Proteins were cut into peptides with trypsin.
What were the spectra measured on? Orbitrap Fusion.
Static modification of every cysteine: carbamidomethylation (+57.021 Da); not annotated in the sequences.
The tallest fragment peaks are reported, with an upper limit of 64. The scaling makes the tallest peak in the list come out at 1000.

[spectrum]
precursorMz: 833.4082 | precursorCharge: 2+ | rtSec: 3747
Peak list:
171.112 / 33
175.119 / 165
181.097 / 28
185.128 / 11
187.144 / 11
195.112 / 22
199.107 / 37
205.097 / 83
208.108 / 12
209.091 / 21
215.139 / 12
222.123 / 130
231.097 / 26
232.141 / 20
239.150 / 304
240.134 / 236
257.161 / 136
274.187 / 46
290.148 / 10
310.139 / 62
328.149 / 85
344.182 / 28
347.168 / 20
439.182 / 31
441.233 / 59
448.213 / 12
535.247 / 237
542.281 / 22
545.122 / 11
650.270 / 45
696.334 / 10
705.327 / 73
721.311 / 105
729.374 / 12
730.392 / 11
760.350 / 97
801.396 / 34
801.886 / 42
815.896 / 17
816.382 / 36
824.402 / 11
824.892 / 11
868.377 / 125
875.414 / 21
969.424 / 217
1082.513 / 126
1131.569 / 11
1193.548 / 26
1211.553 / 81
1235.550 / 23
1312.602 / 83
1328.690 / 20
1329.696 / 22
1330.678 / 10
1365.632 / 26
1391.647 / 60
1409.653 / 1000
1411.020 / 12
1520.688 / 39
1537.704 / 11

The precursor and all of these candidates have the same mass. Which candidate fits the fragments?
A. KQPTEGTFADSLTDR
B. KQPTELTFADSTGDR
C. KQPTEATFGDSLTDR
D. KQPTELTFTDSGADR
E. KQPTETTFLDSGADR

B fits best.

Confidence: 99%
Labelled peaks:
171.112,int(PT-CO)
175.119,y1
181.097,int(PT-H2O)
187.144,int(LT-CO)
199.107,int(PT)
215.139,int(LT)
231.097,int(TE)
239.150,b2-H2O
240.134,b2-NH3
257.161,b2
290.148,y2
310.139,int(PTE-H2O)
328.149,int(PTE)
344.182,int(TEL)
347.168,y3
441.233,int(PTEL)
448.213,y4
535.247,y5
542.281,int(PTELT)
650.270,y6
705.327,y13++
721.311,y7
760.350,y14-H2O++
824.402,precursor-H2O++
824.892,precursor-NH3++
868.377,y8
969.424,y9
1082.513,y10
1131.569,b10
1193.548,y11-H2O
1211.553,y11
1312.602,y12
1391.647,y13-H2O
1409.653,y13
1520.688,y14-NH3
1537.704,y14